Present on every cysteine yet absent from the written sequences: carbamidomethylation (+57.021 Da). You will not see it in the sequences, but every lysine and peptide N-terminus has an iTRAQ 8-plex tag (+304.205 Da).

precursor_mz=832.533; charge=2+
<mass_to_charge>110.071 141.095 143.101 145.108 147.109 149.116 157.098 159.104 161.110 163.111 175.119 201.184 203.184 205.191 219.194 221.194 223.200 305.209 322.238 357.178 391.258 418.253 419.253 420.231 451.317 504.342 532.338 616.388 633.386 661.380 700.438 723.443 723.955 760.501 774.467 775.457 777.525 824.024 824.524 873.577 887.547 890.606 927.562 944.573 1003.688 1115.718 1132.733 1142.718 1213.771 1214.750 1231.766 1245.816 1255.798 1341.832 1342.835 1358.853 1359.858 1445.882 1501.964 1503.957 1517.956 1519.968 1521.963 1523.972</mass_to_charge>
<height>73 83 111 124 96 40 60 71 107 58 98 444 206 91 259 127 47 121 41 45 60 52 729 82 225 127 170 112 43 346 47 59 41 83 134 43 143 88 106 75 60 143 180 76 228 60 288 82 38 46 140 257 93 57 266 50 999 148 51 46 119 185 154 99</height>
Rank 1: NIEILGLRK (prob. 99%)
Mods: only the fixed ones
Molecular formula: C61[13C]14H134N20[15N]2O19
Cleavages seen: 7 of 8
Taxon: Phaeodactylum tricornutum
Order taken from the database: L7-R8
Assigned peaks: {"b1": 419.253, "b3": 661.380, "y7": 1132.733, "y8": 1245.816, "y6": 1003.688, "y1": 451.317, "b2": 532.338, "y4": 777.525, "y5": 890.606, "b4": 774.467, "a2": 504.342, "cleaved tag": 305.209, "parent-NH3^2 isotope": 824.524, "parent-NH3^2": 824.024, "y4-NH3": 760.501, "b6": 944.573, "y5-NH3": 873.577, "b5": 887.547, "a1": 391.258, "a3": 633.386}

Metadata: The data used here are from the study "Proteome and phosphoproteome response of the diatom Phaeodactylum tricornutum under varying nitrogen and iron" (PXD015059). The biological source of the sample is Phaeodactylum tricornutum. Conditions of this sample: material: cells. Peptides were produced with trypsin as the protease. Instrument used: LTQ Orbitrap Velos.